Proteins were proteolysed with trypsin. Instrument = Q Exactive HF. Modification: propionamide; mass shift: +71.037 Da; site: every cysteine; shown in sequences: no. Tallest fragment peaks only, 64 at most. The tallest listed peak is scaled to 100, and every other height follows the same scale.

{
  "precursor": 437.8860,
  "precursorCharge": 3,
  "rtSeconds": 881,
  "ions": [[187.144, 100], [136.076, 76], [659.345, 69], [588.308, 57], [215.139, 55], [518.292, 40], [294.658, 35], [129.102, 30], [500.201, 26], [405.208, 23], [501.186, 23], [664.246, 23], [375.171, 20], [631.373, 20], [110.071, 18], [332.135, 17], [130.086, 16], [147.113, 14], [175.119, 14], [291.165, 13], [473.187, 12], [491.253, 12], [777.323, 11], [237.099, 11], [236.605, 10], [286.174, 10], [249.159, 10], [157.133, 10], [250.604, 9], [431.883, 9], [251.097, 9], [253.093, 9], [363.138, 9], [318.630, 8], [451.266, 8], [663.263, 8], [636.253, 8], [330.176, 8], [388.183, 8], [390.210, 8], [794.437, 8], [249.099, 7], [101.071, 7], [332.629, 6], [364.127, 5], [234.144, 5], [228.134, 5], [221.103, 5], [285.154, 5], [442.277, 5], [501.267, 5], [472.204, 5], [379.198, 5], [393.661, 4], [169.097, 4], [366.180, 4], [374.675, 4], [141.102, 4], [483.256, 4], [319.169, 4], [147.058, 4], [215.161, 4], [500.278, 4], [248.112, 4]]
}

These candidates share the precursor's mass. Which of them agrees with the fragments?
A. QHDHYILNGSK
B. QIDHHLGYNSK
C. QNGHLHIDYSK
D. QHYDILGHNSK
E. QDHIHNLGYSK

Choice A (QHDHYILNGSK). Compare the matched b and y ions: 7 for A, 2 for B, 2 for C, 2 for D and 2 for E.

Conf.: 99%
Matched peaks: 101.071 [a1+]; 110.071 [immonium H]; 129.102 [y1-H2O+]; 130.086 [y1-NH3+]; 136.076 [immonium Y]; 147.113 [y1+]; 228.134 [internal LN]; 234.144 [y2+]; 248.112 [b2-H2O+]; 249.099 [b2-NH3+]; 250.604 [b4-H2O++]; 251.097 [b4-NH3++]; 253.093 [internal HD]; 285.154 [internal LNG]; 291.165 [y3+]; 332.135 [b5-H2O++]; 332.629 [b5-NH3++]; 363.138 [b3-H2O+]; 364.127 [b3-NH3+]; 388.183 [y4-NH3+]; 405.208 [y4+]; 431.883 [p-H2O+++]; 500.201 [b4-H2O+]; 500.278 [y5-H2O+]; 501.186 [b4-NH3+]; 501.267 [y5-NH3+]; 518.292 [y5+]; 631.373 [y6+]; 663.263 [b5-H2O+]; 664.246 [b5-NH3+]; 777.323 [b6-NH3+]; 794.437 [y7+]